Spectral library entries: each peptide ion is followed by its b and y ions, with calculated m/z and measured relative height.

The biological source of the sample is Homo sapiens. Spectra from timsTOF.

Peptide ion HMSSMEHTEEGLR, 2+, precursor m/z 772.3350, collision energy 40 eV
269.107 ... 61% "b2"
356.139 ... 100% "b3"
443.171 ... 56% "b4"
603.310 ... 48% "y5"
703.254 ... 38% "b6"
704.357 ... 67% "y6"
970.459 ... 56% "y8"
1188.531 ... 45% "y10"
1199.446 ... 48% "b10"
1275.563 ... 41% "y11"
1406.604 ... 36% "y12"

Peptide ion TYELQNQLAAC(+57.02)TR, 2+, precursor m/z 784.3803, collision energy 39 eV
265.118 ... 68% "b2"
394.161 ... 100% "b3"
436.197 ... 9% "y3"
507.234 ... 21% "y4"
507.245 ... 17% "b4"
578.271 ... 52% "y5"
691.356 ... 80% "y6"
749.346 ... 34% "b6"
819.414 ... 45% "y7"
877.405 ... 28% "b7"
933.457 ... 17% "y8"
990.489 ... 8% "b8"
1061.516 ... 32% "y9"
1061.526 ... 27% "b9"
1174.600 ... 4% "y10"

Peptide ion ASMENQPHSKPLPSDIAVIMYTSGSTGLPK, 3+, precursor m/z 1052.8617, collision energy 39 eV
244.166 ... 35% "y2"
414.271 ... 62% "y4"
659.372 ... 100% "y7"
677.358 ... 49% "y13++"
746.404 ... 57% "y8"
847.452 ... 65% "y9"
902.438 ... 87% "b17++"
951.973 ... 73% "b18++"
1008.515 ... 74% "b19++"
1010.515 ... 56% "y10"
1024.043 ... 96% "y20++"
1074.035 ... 73% "b20++"
1141.556 ... 73% "y11"
1155.567 ... 71% "b21++"
1206.090 ... 67% "b22++"
1254.640 ... 71% "y12"
1320.636 ... 80% "b12"

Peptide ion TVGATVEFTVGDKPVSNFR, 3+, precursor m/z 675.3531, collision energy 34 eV
430.230 ... 22% "b5"
436.230 ... 31% "y3"
523.262 ... 32% "y4"
610.325 ... 45% "y11++"
658.341 ... 90% "b7"
683.859 ... 100% "y12++"
719.383 ... 49% "y6"
748.381 ... 53% "y13++"
797.915 ... 7% "y14++"
805.409 ... 32% "b8"
847.478 ... 37% "y7"
848.439 ... 44% "y15++"
883.957 ... 37% "y16++"
912.468 ... 55% "y17++"
962.505 ... 53% "y8"
1019.527 ... 47% "y9"
1177.574 ... 59% "b12"
1219.643 ... 14% "y11"
1366.711 ... 32% "y12"

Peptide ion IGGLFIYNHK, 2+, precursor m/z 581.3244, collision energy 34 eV
228.134 ... 41% "b3"
284.172 ... 6% "y2"
341.218 ... 35% "b4"
398.215 ... 39% "y3"
488.287 ... 25% "b5"
561.278 ... 42% "y4"
674.362 ... 100% "y5"
821.430 ... 34% "y6"
934.515 ... 45% "y7"
991.536 ... 15% "y8"
1048.557 ... 22% "y9"

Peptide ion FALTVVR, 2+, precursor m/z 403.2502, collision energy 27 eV
219.113 ... 26% "b2"
332.197 ... 12% "b3"
373.256 ... 63% "y3"
474.303 ... 34% "y4"
587.388 ... 100% "y5"
658.425 ... 40% "y6"

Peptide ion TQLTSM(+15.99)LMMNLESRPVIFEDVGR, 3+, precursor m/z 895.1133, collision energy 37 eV
230.114 ... 32% "b2"
343.198 ... 40% "b3"
444.245 ... 30% "b4"
531.277 ... 55% "b5"
637.846 ... 63% "y11++"
702.367 ... 71% "y12++"
758.910 ... 48% "y13++"
815.931 ... 100% "y14++"
881.451 ... 55% "y15++"
946.971 ... 50% "y16++"
1003.514 ... 27% "y17++"
1031.552 ... 52% "y9"
1119.552 ... 68% "b19++"
1120.547 ... 52% "y19++"
1171.071 ... 84% "y20++"
1227.613 ... 39% "y21++"

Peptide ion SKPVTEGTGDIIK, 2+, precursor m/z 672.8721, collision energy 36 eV
260.197 ... 39% "y2"
488.308 ... 45% "y4"
545.329 ... 12% "y5"
642.346 ... 47% "b6"
646.377 ... 65% "y6"
703.398 ... 40% "y7"
832.441 ... 39% "y8"
933.489 ... 62% "y9"
972.463 ... 100% "b10"
1032.557 ... 45% "y10"
1129.610 ... 43% "y11"

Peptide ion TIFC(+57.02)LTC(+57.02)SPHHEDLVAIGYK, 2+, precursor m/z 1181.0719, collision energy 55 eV
367.198 ... 70% "y3"
480.282 ... 61% "y4"
522.238 ... 63% "b4"
551.319 ... 71% "y5"
635.322 ... 66% "b5"
650.387 ... 92% "y6"
763.471 ... 60% "y7"
896.400 ... 81% "b7"
983.432 ... 55% "b8"
1007.541 ... 89% "y9"
1144.600 ... 100% "y10"

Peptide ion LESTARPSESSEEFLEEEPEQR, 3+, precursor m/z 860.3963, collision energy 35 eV
243.134 ... 21% "b2"
303.178 ... 18% "y2"
394.183 ... 53% "y6++"
502.251 ... 28% "b5"
515.246 ... 68% "y8++"
529.273 ... 46% "y4"
658.315 ... 52% "y5"
658.352 ... 19% "b6"
702.318 ... 100% "b13++"
761.339 ... 24% "y12++"
775.852 ... 20% "b14++"
787.358 ... 42% "y6"
832.394 ... 29% "b15++"
896.915 ... 22% "b16++"
916.401 ... 38% "y7"
961.419 ... 33% "y16++"
961.437 ... 21% "b17++"
971.479 ... 23% "b9"
1025.958 ... 34% "b18++"
1029.485 ... 21% "y8"
1058.511 ... 9% "b10"
1169.027 ... 19% "y20++"
1176.553 ... 30% "y9"
1274.586 ... 28% "b12"

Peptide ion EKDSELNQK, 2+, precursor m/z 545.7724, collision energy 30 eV
373.172 ... 37% "b3"
389.214 ... 36% "y3"
460.204 ... 38% "b4"
589.246 ... 29% "b5"
631.341 ... 37% "y5"
702.330 ... 42% "b6"
718.373 ... 23% "y6"
833.400 ... 100% "y7"

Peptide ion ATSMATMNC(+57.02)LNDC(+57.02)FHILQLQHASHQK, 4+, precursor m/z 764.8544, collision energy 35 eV
260.124 ... 79% "b3"
275.171 ... 67% "y2"
391.165 ... 72% "b4"
412.230 ... 58% "y3"
462.202 ... 34% "b5"
499.262 ... 82% "y4"
538.783 ... 66% "y9++"
563.249 ... 27% "b6"
570.299 ... 31% "y5"
595.325 ... 100% "y10++"
651.867 ... 99% "y11++"
694.290 ... 38% "b7"
707.358 ... 40% "y6"
720.397 ... 79% "y12++"
793.931 ... 25% "y13++"
835.417 ... 20% "y7"
948.501 ... 38% "y8"
988.481 ... 74% "y16++"
1045.023 ... 77% "y17++"
1076.560 ... 40% "y9"
1125.039 ... 49% "y18++"
1182.060 ... 35% "y19++"
1189.644 ... 62% "y10"